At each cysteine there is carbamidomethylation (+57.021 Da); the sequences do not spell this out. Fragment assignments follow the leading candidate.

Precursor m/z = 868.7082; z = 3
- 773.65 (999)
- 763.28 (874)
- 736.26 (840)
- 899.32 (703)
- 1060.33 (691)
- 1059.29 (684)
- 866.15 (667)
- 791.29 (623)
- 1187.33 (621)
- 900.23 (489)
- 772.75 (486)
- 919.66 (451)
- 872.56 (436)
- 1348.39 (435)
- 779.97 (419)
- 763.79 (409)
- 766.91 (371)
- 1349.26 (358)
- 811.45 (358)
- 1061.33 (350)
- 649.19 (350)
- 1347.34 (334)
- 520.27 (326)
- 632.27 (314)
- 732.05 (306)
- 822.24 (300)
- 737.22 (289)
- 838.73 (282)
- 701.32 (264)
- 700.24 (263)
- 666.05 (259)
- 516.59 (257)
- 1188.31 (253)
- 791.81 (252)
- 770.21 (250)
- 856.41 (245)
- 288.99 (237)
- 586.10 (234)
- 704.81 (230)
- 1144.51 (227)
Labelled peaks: 516.59 [b9 2+]; 520.27 [y4]; 649.19 [y5]; 700.24 [b6 or b12-H2O 2+]; 736.26 [y6]; 737.22 [y6 iso1]; 773.65 [b14 2+]; 899.32 [y7]; 900.23 [y7 iso1]; 1059.29 [y8]; 1144.51 [b10]; 1187.33 [y10]; 1188.31 [y10 iso1]; 1347.34 [y11]
Candidate peptides:
1. DKLNQTGNCILCGACYSECNAR (confidence 90%)
Calculated mass: 2603.0985 Da; Precursor mass error: +1.6 ppm; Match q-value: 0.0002; Protein: Fumarate reductase iron-sulfur subunit (Tery_3726, Q10Y92); Taxon: Trichodesmium erythraeum; Neutral mass: 2603.103 Da

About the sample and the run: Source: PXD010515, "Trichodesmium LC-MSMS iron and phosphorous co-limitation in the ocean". The sample originates from Trichodesmium erythraeum IMS101. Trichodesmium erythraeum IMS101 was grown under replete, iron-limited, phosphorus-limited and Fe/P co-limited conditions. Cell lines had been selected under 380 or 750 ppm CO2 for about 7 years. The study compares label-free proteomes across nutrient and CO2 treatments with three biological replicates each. Sample conditions: strain: IMS101. The protein sample was treated with trypsin for digestion. For these measurements the instrument was Orbitrap Fusion. Low-resolution MS/MS; allow 0.5 m/z on fragment masses.